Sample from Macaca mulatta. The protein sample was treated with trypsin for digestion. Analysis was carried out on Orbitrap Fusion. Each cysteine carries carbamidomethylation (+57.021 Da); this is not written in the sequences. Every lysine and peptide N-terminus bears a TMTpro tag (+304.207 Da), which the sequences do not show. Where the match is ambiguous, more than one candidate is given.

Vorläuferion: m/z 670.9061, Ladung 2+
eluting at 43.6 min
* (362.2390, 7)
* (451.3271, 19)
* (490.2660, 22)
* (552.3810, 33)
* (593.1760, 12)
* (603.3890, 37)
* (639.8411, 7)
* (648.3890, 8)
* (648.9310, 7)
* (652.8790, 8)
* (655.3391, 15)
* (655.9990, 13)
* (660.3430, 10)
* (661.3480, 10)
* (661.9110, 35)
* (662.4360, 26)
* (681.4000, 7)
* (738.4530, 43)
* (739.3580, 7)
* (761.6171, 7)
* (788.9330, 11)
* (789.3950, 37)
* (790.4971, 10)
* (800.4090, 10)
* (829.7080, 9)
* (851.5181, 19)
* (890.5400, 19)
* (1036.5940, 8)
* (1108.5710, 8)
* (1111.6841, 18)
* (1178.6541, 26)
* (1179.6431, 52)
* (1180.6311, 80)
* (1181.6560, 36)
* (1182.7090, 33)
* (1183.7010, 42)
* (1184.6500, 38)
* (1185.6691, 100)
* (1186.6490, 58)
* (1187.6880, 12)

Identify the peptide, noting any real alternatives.
#1 GQLGETK, probability 99%

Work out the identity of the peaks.
362.2390 [b1] | 451.3271 [y1] | 552.3810 [y2] | 603.3890 [b3] | 661.9110 [parent-H2O++] | 681.4000 [y3] | 738.4530 [y4] | 851.5181 [y5]

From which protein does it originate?
Serine peptidase inhibitor Kazal type 8 (putative) (SPINK8, A0A1D5QTU0), residues 33 to 39; number of other genes with the same peptide: 1.

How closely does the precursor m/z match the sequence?
The expected m/z is 670.9051, making the error +1.5 ppm.

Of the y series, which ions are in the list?
y1, y2, y3, y4 and y5.

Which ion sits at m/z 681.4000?
m/z: 681.4000 | Ion: y3 | Description: the last 3 residues (ETK), charge 1+